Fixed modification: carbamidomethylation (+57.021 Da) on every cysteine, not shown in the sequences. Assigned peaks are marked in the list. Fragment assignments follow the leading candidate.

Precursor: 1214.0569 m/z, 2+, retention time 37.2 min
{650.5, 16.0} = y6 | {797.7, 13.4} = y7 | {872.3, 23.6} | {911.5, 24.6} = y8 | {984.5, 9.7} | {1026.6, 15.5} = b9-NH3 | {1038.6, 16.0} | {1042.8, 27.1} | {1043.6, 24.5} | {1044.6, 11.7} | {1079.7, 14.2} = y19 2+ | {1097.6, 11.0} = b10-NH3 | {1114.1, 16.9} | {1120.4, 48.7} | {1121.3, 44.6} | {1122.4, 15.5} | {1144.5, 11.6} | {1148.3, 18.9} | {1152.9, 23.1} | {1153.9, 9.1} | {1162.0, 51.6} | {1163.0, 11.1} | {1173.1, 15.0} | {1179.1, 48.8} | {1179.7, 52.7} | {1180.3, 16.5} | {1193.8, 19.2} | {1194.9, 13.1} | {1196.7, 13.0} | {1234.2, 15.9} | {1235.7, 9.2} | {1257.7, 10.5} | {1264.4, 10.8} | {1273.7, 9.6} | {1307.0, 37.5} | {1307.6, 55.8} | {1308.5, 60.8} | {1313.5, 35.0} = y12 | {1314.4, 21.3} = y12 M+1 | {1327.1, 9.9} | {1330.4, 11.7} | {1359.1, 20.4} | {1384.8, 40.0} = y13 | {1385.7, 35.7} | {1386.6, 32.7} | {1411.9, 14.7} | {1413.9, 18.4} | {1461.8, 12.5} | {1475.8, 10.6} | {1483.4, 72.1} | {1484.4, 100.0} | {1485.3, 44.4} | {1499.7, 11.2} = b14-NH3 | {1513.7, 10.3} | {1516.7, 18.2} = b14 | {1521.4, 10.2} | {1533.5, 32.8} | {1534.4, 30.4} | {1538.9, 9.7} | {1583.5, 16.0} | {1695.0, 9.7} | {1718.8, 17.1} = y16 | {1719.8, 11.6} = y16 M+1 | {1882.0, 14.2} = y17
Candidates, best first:
  GVIYLYGNYAGDVMNFDMGAEK: probable
Modified residues: none; Molecular formula: C109H159N25O34S2; Mass error: +2.9 ppm; Bond coverage: 8 of 21; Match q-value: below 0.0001; Observed mass: 2426.099 Da; Order taken from the database: G1-I3, Y4-L5, G7-Y9, G11-M14, D17-K22

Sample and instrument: Organism of origin: Eubacterium limosum. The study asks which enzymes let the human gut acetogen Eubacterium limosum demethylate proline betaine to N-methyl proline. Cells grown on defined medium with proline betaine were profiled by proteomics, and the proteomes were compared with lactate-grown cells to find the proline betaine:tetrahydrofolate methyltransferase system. The peptides come from proteins digested with trypsin. Instrument: Orbitrap Fusion. Fragment tolerance: 0.5 m/z.